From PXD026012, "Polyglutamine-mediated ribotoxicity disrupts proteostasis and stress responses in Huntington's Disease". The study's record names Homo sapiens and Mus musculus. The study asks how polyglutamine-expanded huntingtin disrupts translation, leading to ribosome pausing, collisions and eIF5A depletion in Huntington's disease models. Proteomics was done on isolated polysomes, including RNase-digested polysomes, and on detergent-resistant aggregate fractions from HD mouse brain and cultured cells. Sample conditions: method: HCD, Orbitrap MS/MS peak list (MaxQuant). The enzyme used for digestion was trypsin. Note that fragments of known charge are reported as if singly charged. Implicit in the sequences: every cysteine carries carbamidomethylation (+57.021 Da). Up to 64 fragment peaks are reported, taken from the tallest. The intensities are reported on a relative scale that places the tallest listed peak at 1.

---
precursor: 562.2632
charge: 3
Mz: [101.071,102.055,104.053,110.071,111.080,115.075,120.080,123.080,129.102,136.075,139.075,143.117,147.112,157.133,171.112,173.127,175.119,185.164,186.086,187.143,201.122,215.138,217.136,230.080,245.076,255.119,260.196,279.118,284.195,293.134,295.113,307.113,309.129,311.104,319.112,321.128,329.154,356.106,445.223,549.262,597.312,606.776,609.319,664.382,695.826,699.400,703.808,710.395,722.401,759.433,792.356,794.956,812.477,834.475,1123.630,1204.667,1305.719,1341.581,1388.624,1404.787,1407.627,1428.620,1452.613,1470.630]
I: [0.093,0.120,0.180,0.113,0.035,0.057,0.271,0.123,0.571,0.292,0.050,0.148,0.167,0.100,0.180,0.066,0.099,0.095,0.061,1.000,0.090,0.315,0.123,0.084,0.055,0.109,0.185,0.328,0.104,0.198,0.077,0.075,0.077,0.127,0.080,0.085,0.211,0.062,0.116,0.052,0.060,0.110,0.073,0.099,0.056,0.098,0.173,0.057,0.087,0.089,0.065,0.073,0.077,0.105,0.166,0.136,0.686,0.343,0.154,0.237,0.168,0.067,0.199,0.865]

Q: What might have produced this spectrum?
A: TLEEDEEELFKM[Oxidation]R
Estimated confidence: confident
Close rivals: n/a

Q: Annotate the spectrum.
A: {"175.119": "y1", "597.312": "y4", "710.395": "y5", "549.262": "y8++", "606.776": "y9++", "1341.581": "y10", "1470.630": "y11", "792.356": "y12++", "215.138": "b2", "1452.613": "y11-H2O", "187.143": "a2", "102.055": "imm E", "104.053": "imm M", "120.080": "imm F"}

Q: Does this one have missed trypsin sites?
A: The number of missed sites is 1: after K11.

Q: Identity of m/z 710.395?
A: m/z 710.395 represents y5, namely the last 5 residues (LFKMR), charge 1+.